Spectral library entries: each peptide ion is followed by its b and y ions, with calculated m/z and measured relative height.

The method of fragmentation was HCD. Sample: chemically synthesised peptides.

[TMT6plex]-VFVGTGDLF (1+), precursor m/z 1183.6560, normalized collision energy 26
	329.24 <21> (b1)
	476.31 <32> (b2)
	575.38 <57> (b3)
	609.29 <3> (y6)
	632.40 <18> (b4)
	708.36 <4> (y7)
	733.44 <22> (b5)
	790.47 <10> (b6)
	855.42 <12> (y8)
	905.49 <100> (b7)
	1018.58 <55> (b8)

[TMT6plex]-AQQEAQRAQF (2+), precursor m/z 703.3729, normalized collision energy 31
	166.09 <4> (y1)
	294.14 <9> (y2)
	301.21 <52> (b1)
	365.18 <4> (y3)
	429.27 <41> (b2)
	521.28 <78> (y4)
	556.80 <17> (b8++)
	557.32 <44> (b3)
	620.83 <87> (b9++)
	649.34 <13> (y5)
	686.37 <100> (b4)
	720.38 <57> (y6)
	757.40 <63> (b5)
	849.42 <24> (y7)
	885.46 <35> (b6)
	977.48 <28> (y8)
	1105.54 <52> (y9)

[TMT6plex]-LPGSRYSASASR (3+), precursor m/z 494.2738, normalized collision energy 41
	175.12 <100> (y1)
	262.15 <7> (y2)
	333.19 <7> (y3)
	343.25 <77> (b1)
	370.73 <11> (b5++)
	420.22 <27> (y4)
	449.23 <3> (y8++)
	452.27 <6> (b6++)
	491.26 <29> (y5)
	492.75 <3> (y9++)
	497.33 <22> (b3)
	521.26 <4> (y10++)
	531.30 <10> (b8++)
	569.78 <74> (y11++)
	574.82 <22> (b9++)
	578.29 <50> (y6)
	584.36 <15> (b4)
	610.34 <12> (b10++)
	653.85 <17> (b11++)
	741.35 <40> (y7)

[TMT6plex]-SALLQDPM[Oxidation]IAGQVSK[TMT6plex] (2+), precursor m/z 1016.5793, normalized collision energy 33
	317.20 <21> (b1)
	376.28 <29> (y1)
	388.24 <45> (b2)
	463.31 <42> (y2)
	501.32 <71> (b3)
	562.38 <18> (y3)
	588.34 <3> (y9++)
	614.41 <46> (b4)
	690.43 <5> (y4)
	742.47 <28> (b5)
	747.46 <24> (y5)
	818.49 <20> (y6)
	857.49 <100> (b6)
	858.48 <50> (y14++)
	931.58 <6> (y7)
	954.55 <2> (b7)
	1101.58 <1> (b8)
	1175.67 <16> (y9)
	1214.67 <1> (b9)
	1285.70 <1> (b10)
	1290.69 <3> (y10)
	1418.75 <1> (y11)

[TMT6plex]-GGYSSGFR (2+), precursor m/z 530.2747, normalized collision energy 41
	175.12 <100> (y1)
	287.19 <8> (b1)
	344.21 <24> (b2)
	379.21 <8> (y3)
	466.24 <8> (y4)
	507.28 <34> (b3)
	553.27 <9> (y5)
	594.31 <33> (b4)
	681.34 <29> (b5)
	716.34 <5> (y6)
	738.36 <59> (b6)
	773.36 <10> (y7)

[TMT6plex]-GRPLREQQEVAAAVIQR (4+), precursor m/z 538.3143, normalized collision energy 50
	175.12 <100> (y1)
	208.63 <1> (y3++)
	222.15 <22> (b2++)
	270.52 <8> (b5+++)
	287.19 <9> (b1)
	303.18 <32> (y2)
	313.53 <7> (b6+++)
	327.22 <5> (b4++)
	356.22 <12> (b7+++)
	398.90 <12> (b8+++)
	405.27 <10> (b5++)
	416.26 <54> (y3)
	441.92 <40> (b9+++)
	443.29 <12> (b2)
	469.79 <40> (b6++)
	474.94 <8> (b10+++)
	498.62 <7> (b11+++)
	515.33 <34> (y4)
	522.30 <2> (b12+++)
	540.35 <1> (b3)
	586.37 <39> (y5)
	597.85 <17> (b8++)
	653.43 <4> (b4)
	657.40 <34> (y6)
	662.37 <53> (b9++)
	711.90 <19> (b10++)
	728.44 <35> (y7)
	747.42 <19> (b11++)
	782.94 <7> (b12++)
	818.46 <2> (b13++)
	827.51 <8> (y8)
	854.48 <7> (y15++)
	938.57 <2> (b6)
	956.55 <2> (y9)
	1066.63 <2> (b7)

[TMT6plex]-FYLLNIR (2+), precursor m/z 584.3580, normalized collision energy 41
	175.12 <87> (y1)
	288.20 <13> (y2)
	377.24 <48> (b1)
	402.25 <8> (y3)
	515.33 <10> (y4)
	540.30 <83> (b2)
	628.41 <12> (y5)
	653.39 <100> (b3)
	766.47 <42> (b4)
	791.48 <25> (y6)
	880.51 <32> (b5)

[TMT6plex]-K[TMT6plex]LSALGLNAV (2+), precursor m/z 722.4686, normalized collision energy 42
	118.09 <3> (y1)
	189.12 <5> (y2)
	486.34 <40> (b5++)
	514.85 <100> (b6++)
	571.39 <19> (b7++)
	587.43 <12> (b1)
	628.41 <27> (b8++)
	663.93 <2> (b9++)
	700.51 <5> (b2)
	787.54 <8> (b3)
	858.58 <10> (b4)
	971.67 <6> (b5)
	1028.69 <13> (b6)
	1141.77 <2> (b7)

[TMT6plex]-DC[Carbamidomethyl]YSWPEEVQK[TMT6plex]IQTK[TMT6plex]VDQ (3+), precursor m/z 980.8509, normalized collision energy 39
	147.08 <5> (y1)
	345.20 <55> (b1)
	505.23 <50> (b2)
	668.29 <43> (b3)
	718.43 <15> (y4)
	755.32 <100> (b4)
	773.47 <8> (y9++)
	819.48 <22> (y5)
	823.01 <8> (y10++)
	940.97 <17> (b11++)
	941.40 <55> (b5)
	947.54 <25> (y6)
	997.51 <9> (b12++)
	1000.58 <12> (y13++)
	1060.62 <18> (y7)
	1093.61 <5> (y14++)
	1167.50 <8> (b7)
	1296.54 <12> (b8)
	1395.61 <5> (b9)
	1417.88 <5> (y8)
	1523.67 <5> (b10)

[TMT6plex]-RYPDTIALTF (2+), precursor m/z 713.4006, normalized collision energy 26
	166.09 <4> (y1)
	267.13 <24> (y2)
	380.22 <3> (y3)
	431.73 <4> (b5++)
	488.28 <10> (b6++)
	523.80 <47> (b7++)
	549.33 <3> (b2)
	580.34 <85> (b8++)
	630.86 <100> (b9++)
	665.39 <4> (y6)
	761.41 <11> (b4)
	862.46 <2> (b5)
	877.47 <2> (y8)
	975.55 <10> (b6)
	1046.58 <21> (b7)
	1159.67 <30> (b8)
	1260.71 <3> (b9)

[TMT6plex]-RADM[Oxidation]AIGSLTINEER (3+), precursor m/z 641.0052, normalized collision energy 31
	175.12 <21> (y1)
	286.67 <100> (b3++)
	304.16 <43> (y2)
	360.19 <14> (b4++)
	395.71 <14> (b5++)
	452.25 <21> (b6++)
	480.76 <7> (b7++)
	524.28 <14> (b8++)
	547.25 <21> (y4)
	580.82 <14> (b9++)
	631.34 <21> (b10++)
	660.33 <21> (y5)
	744.91 <7> (b12++)
	761.38 <50> (y6)
	809.43 <14> (b13++)
	874.46 <21> (y7)
	961.49 <14> (y8)
	1018.52 <64> (y9)
	1131.60 <7> (y10)
	1349.67 <7> (y12)

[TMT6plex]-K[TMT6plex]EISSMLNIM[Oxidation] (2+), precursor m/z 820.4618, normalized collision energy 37
	166.05 <19> (y1)
	279.14 <9> (y2)
	502.31 <36> (b5++)
	567.83 <65> (b6++)
	587.43 <6> (b1)
	624.38 <56> (b7++)
	681.40 <100> (b8++)
	716.47 <11> (b2)
	737.94 <8> (b9++)
	829.55 <7> (b3)
	916.59 <7> (b4)
	1003.62 <16> (b5)
	1134.66 <21> (b6)
	1247.74 <11> (b7)
	1361.79 <22> (b8)